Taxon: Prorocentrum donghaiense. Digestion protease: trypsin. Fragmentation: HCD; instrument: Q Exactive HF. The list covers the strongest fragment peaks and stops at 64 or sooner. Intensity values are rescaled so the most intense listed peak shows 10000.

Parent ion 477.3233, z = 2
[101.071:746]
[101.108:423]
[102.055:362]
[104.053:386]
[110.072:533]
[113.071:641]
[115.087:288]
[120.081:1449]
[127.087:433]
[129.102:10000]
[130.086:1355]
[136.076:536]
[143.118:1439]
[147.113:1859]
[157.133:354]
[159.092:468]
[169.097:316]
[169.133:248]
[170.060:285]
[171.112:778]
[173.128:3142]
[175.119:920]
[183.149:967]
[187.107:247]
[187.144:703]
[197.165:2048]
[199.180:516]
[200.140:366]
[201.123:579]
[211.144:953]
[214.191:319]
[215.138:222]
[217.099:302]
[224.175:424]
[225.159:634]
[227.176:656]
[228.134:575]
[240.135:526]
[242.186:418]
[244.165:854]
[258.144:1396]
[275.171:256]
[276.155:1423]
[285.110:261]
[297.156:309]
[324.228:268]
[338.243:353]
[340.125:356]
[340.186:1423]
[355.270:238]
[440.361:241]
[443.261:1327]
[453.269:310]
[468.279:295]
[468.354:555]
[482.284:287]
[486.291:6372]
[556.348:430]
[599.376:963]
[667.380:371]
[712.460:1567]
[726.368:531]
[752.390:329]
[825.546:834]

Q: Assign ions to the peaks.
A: y1 at 147.113 | y2 at 276.155 | y4 at 486.291 | y5 at 599.376 | y6 at 712.460 | y7 at 825.546 | b2 at 242.186 | b3 at 355.270 | b4 at 468.354 | y1-H2O at 129.102 | y1-NH3 at 130.086 | y2-H2O at 258.144 | y4-H2O at 468.279 | b2-H2O at 224.175 | b2-NH3 at 225.159 | b3-NH3 at 338.243 | a1 at 101.108 | a2 at 214.191 | a4 at 440.361 | internal IIP at 324.228 | internal PIE at 340.186 | internal IPIE at 453.269 | E immonium at 102.055

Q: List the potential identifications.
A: KIIIPIEK
Est. probability: 99%

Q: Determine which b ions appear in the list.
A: b2, b3 and b4.

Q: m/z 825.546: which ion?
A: mz=825.546; ion=y7; description=the last 7 residues (IIIPIEK), charge 1+

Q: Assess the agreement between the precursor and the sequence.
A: By calculation the m/z is 477.3233, which means an error of -0.1 ppm.